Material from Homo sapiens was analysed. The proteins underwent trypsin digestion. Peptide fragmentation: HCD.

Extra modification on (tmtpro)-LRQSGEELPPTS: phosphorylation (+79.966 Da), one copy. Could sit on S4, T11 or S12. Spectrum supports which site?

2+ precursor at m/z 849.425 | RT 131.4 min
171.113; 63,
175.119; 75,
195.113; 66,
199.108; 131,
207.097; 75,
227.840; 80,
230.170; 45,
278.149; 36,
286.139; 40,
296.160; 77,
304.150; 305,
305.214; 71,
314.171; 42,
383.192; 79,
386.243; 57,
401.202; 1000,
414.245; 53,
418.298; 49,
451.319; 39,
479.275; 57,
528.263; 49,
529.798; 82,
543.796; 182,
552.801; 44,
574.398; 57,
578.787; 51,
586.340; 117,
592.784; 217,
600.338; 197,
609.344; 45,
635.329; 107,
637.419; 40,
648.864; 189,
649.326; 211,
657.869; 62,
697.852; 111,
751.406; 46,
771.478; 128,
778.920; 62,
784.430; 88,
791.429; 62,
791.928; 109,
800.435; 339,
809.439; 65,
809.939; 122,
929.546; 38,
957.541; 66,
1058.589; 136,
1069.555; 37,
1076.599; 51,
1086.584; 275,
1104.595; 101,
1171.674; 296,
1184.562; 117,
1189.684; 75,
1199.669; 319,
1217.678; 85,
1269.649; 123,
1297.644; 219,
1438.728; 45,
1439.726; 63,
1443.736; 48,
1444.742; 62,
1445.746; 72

Modification site S4, peptide (tmtpro)-LRQS(ph)GEELPPTS. Putting the modification on S4 matches y3 at 304.150, y4 at 401.202 and b8 at 1297.644; putting it on T11 does not. Checked against y3 at 304.150, y4 at 401.202 and b8 at 1297.644: S4 fits, no fit for S12.

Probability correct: 0.99
Assignments: 207.097 [y2], 304.150 [y3], 401.202 [y4], 418.298 [b1], 574.398 [b2], 528.263 [b6++], 1184.562 [b7], 592.784 [b7++], 1297.644 [b8], 649.326 [b8++], 697.852 [b9++], 286.139 [y3-H2O], 383.192 [y4-H2O], 771.478 [b4-H3PO4], 957.541 [b6-H3PO4], 479.275 [b6-H3PO4++], 1086.584 [b7-H3PO4], 543.796 [b7-H3PO4++], 1199.669 [b8-H3PO4], 600.338 [b8-H3PO4++], 648.864 [b9-H3PO4++], 1269.649 [a8], 800.435 [p-H3PO4++], 171.113 [int. PT-CO], 195.113 [int. PP], 199.108 [int. PT], 278.149 [int. PPT-H2O], 296.160 [int. PPT], 305.214 [tag ion]